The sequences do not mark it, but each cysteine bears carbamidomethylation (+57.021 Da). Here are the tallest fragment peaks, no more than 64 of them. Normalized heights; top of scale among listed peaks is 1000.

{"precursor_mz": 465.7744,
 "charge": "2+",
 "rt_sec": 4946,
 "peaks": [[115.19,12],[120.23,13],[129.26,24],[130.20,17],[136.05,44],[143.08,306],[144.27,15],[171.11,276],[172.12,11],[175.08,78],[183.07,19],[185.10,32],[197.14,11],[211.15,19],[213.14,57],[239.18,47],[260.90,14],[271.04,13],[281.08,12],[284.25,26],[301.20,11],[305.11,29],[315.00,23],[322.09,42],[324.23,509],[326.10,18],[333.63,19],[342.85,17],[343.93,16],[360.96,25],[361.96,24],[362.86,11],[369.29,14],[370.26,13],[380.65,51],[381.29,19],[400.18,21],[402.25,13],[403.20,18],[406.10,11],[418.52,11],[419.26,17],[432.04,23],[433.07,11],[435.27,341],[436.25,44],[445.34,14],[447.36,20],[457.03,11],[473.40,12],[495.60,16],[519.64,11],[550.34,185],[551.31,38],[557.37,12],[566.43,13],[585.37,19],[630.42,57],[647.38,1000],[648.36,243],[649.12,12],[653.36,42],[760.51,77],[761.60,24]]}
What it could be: {"GLLPDLFR": "confident, 99%"}
Modifications: none; Formula: C44H71N11O11; Calculated mass: 929.5335 Da; Bonds covered: 6 of 7; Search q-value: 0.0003; Protein match: Cytochrome c-type biogenesis protein CcmE (ccmE, A9W2K2); Residues: 89-96; Species: Methylorubrum extorquens; Precursor neutral mass: 929.534 Da; Stretches of unproven order: G1-L2
Explained peaks: y5 (647.38), y5++ (324.23), y3 (435.27), a2 (143.08), b2 (171.11), y5 13C (648.36), y4 (550.34), y1 (175.08), y6 (760.51), y5-NH3 (630.42), y6++ (380.65), y3 13C (436.25), y2 (322.09), y4 13C (551.31), y2-NH3 (305.11), b3 (284.25), y6 13C (761.60)

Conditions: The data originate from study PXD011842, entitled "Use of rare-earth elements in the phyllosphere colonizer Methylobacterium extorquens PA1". This one is from Methylorubrum extorquens PA1. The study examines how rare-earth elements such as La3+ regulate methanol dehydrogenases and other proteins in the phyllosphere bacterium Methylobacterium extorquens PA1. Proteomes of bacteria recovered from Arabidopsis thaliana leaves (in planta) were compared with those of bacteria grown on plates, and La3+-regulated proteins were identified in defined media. The sample was digested using trypsin. How were the spectra acquired? On Orbitrap Fusion, using HCD. MS2 resolution: low (0.5 m/z tolerance).